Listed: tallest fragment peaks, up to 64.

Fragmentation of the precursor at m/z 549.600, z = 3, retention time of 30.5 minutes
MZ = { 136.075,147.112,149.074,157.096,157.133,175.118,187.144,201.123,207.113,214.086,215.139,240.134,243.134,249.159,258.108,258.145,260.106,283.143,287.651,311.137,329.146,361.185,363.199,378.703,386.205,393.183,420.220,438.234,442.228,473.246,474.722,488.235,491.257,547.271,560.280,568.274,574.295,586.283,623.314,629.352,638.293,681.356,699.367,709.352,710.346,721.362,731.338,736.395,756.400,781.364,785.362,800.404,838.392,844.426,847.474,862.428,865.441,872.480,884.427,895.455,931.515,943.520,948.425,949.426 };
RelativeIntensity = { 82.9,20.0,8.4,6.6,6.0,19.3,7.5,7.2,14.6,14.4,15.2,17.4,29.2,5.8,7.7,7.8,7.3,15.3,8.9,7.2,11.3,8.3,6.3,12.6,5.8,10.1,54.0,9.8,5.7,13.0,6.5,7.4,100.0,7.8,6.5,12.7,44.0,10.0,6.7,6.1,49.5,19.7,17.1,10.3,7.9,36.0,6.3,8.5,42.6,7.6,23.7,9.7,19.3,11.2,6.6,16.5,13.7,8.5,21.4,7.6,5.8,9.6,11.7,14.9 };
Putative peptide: no reliable match

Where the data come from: Sample details: organism: Meandrina meandrites; material: coral nubbin (tissue with skeleton). Proteolysis was carried out with trypsin. Measurements were performed with Orbitrap Fusion Lumos as the instrument.